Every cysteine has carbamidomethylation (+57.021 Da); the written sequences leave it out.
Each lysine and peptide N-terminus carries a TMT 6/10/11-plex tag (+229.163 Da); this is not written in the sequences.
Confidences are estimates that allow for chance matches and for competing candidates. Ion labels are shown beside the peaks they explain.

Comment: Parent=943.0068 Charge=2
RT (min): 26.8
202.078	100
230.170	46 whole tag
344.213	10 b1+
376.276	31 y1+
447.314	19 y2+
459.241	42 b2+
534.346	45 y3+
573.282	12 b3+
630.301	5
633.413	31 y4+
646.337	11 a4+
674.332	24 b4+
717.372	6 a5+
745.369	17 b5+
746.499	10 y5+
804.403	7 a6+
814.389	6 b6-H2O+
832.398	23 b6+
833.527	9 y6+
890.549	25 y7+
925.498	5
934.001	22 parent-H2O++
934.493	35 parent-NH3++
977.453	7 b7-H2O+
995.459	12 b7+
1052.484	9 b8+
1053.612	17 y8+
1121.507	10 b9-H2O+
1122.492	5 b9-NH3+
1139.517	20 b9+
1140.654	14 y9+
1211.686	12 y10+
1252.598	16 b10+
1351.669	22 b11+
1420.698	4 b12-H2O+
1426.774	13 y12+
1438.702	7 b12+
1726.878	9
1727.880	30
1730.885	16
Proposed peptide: NDNTASYGSIVSAK
Estimated confidence: 0.99
Close rivals: none found
Chemical formula: C75[13C]8H135N19[15N]2O28
Theoretical neutral mass: 1883.9995 Da
Precursor mass error: -0.2 ppm
Share of listed intensity explained: 78%
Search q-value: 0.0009
Stretches of unproven order: none

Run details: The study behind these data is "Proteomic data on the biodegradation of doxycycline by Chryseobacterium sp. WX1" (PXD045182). The sample comes from Chryseobacterium sp. P567. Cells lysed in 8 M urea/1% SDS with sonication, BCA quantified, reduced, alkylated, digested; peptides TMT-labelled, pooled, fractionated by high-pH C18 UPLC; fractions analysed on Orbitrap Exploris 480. The sample: strain: WX1; material: cells; time: 24 h; medium: doxycycline degradation medium. Protein cleavage by trypsin. Spectra were recorded on Orbitrap Exploris 480 using HCD fragmentation.